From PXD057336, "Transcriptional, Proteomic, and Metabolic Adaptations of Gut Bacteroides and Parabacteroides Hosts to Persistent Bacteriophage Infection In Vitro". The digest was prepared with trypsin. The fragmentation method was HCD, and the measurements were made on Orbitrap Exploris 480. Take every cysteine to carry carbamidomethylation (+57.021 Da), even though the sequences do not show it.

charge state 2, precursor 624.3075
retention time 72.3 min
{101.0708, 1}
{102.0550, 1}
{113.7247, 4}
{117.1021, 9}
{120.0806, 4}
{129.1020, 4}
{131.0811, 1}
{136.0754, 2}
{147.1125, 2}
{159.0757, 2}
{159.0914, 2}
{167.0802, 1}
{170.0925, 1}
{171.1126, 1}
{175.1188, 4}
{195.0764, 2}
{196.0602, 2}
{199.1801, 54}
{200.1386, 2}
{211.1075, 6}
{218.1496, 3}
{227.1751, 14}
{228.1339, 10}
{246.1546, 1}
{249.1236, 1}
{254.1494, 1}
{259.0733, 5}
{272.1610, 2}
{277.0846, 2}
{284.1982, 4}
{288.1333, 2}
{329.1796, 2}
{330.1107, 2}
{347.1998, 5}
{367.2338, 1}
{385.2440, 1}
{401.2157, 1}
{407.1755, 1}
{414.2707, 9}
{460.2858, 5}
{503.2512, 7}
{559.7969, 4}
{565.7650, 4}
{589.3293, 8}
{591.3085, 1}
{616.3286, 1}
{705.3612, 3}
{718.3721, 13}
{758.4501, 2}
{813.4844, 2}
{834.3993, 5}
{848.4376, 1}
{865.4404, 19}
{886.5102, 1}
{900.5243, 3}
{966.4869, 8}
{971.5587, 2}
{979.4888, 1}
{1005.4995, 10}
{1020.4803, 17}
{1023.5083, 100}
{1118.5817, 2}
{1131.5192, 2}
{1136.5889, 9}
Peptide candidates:
  VQWENMLEAK [90%]
PTMs: none; Chemical formula: C55H86N14O17S; Monoisotopic mass: 1246.6016 Da; Precursor error: -0.9 ppm; Bond coverage: 5 of 9; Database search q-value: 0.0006; Measured neutral mass: 1246.600 Da
Assigned peaks:
101.0708	Q immonium
102.0550	E immonium
129.1020	y1-H2O
147.1125	y1
159.0914	W immonium
200.1386	a2
211.1075	b2-NH3
218.1496	y2
228.1339	b2
329.1796	y3-H2O
565.7650	y9-H2O++
705.3612	y6
834.3993	y7
1020.4803	y8
1131.5192	y9-NH3